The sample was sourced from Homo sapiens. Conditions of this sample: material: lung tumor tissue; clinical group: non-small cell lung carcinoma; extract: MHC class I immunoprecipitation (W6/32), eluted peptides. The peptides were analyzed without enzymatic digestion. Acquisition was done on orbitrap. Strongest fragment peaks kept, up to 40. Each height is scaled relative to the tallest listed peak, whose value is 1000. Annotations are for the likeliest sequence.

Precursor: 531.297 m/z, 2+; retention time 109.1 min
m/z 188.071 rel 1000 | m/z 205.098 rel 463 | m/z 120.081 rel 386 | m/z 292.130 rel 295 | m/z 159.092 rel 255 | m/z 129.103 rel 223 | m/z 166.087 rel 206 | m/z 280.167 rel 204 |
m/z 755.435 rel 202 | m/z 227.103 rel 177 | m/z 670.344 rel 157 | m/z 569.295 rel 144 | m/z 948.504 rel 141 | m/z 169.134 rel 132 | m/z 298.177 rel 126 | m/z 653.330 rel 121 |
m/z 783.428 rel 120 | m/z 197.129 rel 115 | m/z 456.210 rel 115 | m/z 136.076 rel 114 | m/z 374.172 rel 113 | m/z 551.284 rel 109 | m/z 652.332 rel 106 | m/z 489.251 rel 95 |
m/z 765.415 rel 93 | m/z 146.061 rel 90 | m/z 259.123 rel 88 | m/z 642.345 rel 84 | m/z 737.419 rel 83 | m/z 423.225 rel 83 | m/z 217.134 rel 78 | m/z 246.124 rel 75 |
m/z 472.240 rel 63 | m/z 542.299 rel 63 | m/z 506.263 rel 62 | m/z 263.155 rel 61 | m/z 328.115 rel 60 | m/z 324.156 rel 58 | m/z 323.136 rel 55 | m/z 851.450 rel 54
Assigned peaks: {"120.081": "imm(F)", "166.087": "y1", "298.177": "a3", "328.115": "int. PDD", "456.210": "int. PDDK", "472.240": "int. DDKL", "551.284": "b5-H2O", "569.295": "b5", "670.344": "int. PDDKLT", "755.435": "a7", "765.415": "b7-H2O", "783.428": "b7", "851.450": "y7", "948.504": "y8"}
Ranking: {"LPDDKLTLF": 0.95}
Modified residues: none
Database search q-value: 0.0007
Observed mass: 1060.579 Da
Residues the ladder does not order: D3-K5, L6-T7